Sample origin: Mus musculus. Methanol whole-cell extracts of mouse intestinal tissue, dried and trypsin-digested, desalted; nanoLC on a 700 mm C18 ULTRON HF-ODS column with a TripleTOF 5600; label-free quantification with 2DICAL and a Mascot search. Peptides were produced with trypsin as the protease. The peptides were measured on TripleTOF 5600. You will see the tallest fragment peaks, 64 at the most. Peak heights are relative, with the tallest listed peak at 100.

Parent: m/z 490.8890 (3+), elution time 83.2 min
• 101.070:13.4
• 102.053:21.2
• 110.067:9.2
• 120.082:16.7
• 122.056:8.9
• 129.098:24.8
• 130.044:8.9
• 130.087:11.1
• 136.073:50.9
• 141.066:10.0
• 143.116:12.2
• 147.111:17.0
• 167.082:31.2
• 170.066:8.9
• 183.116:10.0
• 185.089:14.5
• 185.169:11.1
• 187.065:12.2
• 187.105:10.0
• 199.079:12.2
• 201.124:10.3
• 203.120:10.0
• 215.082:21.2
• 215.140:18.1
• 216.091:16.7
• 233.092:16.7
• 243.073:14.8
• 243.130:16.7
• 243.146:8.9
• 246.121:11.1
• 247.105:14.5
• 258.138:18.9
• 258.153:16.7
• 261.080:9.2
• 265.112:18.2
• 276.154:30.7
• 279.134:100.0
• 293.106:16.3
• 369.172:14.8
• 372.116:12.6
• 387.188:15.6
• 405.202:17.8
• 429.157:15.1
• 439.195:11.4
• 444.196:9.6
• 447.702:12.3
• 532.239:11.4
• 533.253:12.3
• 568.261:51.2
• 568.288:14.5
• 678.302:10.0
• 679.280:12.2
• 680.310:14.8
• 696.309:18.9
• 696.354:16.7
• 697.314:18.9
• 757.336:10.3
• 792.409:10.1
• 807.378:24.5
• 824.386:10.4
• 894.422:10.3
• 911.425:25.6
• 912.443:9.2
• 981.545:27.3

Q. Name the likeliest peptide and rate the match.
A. EMEGLSQQYEEK - high

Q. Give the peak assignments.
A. 147.111 = y1, 276.154 = y2, 405.202 = y3, 568.261 = y4, 696.309 = y5, 824.386 = y6, 911.425 = y7, 130.087 = y1-NH3, 387.188 = y3-H2O, 678.302 = y5-H2O, 679.280 = y5-NH3, 447.702 = y7-NH3²⁺, 372.116 = b3-H2O, 102.053 = a1, 233.092 = a2, 101.070 = immonium Q, 136.073 = immonium Y